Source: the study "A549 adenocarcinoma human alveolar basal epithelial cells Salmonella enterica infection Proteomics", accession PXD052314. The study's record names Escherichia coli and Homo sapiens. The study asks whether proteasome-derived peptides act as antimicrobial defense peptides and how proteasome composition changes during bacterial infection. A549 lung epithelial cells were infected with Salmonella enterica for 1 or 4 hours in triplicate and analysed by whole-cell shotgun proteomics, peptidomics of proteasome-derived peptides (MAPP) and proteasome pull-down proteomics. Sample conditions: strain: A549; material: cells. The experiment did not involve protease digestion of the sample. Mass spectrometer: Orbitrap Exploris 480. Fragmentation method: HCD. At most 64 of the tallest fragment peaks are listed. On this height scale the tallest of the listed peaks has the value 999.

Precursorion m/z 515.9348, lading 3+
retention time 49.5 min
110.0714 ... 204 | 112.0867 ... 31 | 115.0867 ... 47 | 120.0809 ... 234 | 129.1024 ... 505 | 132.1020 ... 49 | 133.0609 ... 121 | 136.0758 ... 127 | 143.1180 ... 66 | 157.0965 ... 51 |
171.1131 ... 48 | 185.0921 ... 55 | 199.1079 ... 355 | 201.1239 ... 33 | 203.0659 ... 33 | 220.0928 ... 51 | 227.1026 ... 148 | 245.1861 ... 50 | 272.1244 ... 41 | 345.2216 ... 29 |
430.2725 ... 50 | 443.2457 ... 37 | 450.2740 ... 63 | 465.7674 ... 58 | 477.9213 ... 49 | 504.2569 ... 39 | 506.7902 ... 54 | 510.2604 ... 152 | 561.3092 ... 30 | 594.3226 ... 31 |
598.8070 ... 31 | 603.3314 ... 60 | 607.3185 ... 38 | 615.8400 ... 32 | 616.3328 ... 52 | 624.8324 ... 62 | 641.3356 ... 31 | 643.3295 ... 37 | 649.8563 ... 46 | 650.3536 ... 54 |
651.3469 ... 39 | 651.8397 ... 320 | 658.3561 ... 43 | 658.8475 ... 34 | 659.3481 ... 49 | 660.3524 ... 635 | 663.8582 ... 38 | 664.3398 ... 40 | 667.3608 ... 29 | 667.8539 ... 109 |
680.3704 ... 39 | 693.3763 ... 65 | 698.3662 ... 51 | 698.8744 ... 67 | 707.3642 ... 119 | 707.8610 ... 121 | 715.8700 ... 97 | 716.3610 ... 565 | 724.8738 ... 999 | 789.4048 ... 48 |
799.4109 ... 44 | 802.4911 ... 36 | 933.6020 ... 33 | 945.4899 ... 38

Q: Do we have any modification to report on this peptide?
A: No, none.

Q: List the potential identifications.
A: PEAFRGVHRYLSN (confidence 99%)

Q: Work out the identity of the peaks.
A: 110.0714: immonium H, 112.0867: immonium R-NH3, 120.0809: immonium F, 129.1024: int(GV-CO), 133.0609: y1+, 136.0758: immonium Y, 157.0965: int(GV), 199.1079: a2+, 201.1239: int(LS), 203.0659: y2-NH3+, 220.0928: y2+, 227.1026: b2+, 504.2569: int(EAFR), 510.2604: parent-NH3+++, 598.8070: b10-NH3++, 607.3185: b10++, 624.8324: y10++, 651.3469: y11-H2O++, 651.8397: y11-NH3++, 660.3524: y11++, 663.8582: b11++, 698.3662: b12-H2O++, 698.8744: b12-H2O++ isotope, 715.8700: y12-H2O++, 716.3610: y12-NH3++, 724.8738: y12++, 789.4048: y6+, 945.4899: y8+

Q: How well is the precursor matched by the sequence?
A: m/z (calc) = 515.9355; error = -1.4 ppm.

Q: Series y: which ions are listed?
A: y1, y2, y6, y8, y10, y11 and y12.

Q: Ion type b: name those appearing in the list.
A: b2, b10 and b11.